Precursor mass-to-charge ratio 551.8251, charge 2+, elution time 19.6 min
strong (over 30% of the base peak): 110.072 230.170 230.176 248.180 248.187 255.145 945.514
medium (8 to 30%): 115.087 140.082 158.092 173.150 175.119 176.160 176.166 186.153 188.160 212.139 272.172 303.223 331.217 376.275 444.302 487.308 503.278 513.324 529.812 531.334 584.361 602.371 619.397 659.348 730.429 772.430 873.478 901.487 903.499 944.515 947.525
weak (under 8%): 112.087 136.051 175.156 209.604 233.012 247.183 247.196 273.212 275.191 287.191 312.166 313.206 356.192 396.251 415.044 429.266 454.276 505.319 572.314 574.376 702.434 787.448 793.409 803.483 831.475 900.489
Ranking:
* [TMT6plex]-TLSAQTPR: 0.99
Cleavages seen: 7 of 7
Protein match: Transforming acidic coiled-coil-containing protein 2 (TACC2, O95359)
Location: 13-20
Species: Homo sapiens
Measured neutral mass: 1101.636 Da
Order not fixed by the main ion series: none
Marked peaks: 175.12 is y1, 272.17 is y2, 572.31 is y5, 659.35 is y6, 772.43 is y7, 331.22 is b1, 444.30 is b2, 531.33 is b3, 602.37 is b4, 730.43 is b5, 831.48 is b6, 158.09 is y1-NH3, 255.15 is y2-NH3, 356.19 is y3-NH3, 513.32 is b3-H2O, 584.36 is b4-H2O, 303.22 is a1, 574.38 is a4, 702.43 is a5, 803.48 is a6, 112.09 is imm(R-NH3), 230.17 is cleaved tag

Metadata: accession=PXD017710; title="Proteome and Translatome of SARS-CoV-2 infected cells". The biological material was derived from Homo sapiens. Human cells were infected with SARS-CoV-2 and their proteome and translatome were profiled at 2, 6, 10 and 24 hours after infection. Samples were multiplexed with TMT labelling, with a bridge channel of control sample, and the pooled multiplex was fractionated by high-pH reversed-phase chromatography. Experimental condition: run type: fraction series; material: cells; fraction: 4. The proteins were cleaved with trypsin. The peptide ions were fragmented by HCD; the mass spectrometer was Q Exactive HF.